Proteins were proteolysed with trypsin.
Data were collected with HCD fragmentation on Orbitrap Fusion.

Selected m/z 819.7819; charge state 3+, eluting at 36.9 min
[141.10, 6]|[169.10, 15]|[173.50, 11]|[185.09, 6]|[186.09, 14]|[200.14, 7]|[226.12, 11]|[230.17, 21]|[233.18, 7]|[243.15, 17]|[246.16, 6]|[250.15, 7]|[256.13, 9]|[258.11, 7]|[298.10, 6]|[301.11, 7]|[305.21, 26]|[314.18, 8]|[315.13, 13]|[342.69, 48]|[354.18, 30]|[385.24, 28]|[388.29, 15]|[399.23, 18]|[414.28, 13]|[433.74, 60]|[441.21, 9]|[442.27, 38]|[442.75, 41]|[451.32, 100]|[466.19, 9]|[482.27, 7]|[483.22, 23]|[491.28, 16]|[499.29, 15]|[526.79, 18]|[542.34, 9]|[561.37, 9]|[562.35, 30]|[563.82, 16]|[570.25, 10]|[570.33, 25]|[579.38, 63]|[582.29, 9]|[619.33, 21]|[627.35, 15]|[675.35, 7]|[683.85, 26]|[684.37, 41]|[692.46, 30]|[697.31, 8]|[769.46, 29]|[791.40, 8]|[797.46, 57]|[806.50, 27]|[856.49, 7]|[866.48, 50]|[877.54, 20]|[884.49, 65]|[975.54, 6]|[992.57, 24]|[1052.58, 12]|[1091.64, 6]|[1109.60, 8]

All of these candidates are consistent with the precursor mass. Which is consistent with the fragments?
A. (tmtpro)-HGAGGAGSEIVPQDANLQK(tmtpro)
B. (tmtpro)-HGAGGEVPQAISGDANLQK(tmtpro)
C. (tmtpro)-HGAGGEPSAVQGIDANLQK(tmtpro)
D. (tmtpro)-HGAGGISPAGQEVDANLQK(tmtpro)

D, that is, (tmtpro)-HGAGGISPAGQEVDANLQK(tmtpro).

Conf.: 0.99
Peak labels: 451.32 (y1); 579.38 (y2); 692.46 (y3); 806.50 (y4); 877.54 (y5); 992.57 (y6); 1091.64 (y7); 442.27 (b1); 499.29 (b2); 250.15 (b2^2); 570.33 (b3); 627.35 (b4); 314.18 (b4^2); 684.37 (b5); 342.69 (b5^2); 797.46 (b6); 399.23 (b6^2); 884.49 (b7); 442.75 (b7^2); 491.28 (b8^2); 1052.58 (b9); 526.79 (b9^2); 1109.60 (b10); 619.33 (b11^2); 683.85 (b12^2); 561.37 (y2-H2O); 562.35 (y2-NH3); 975.54 (y6-NH3); 866.48 (b7-H2O); 433.74 (b7-H2O^2); 482.27 (b8-H2O^2); 675.35 (b12-NH3^2); 414.28 (a1); 542.34 (a3); 769.46 (a6); 856.49 (a7); 141.10 (int. PA-CO); 169.10 (int. PA); 185.09 (int. SP); 186.09 (int. GQ); 226.12 (int. PAG); 256.13 (int. SPA); 258.11 (int. QE); 301.11 (int. DAN); 315.13 (int. GQE); 354.18 (int. PAGQ); 483.22 (int. PAGQE); 582.29 (int. PAGQEV); 305.21 (cleaved tag)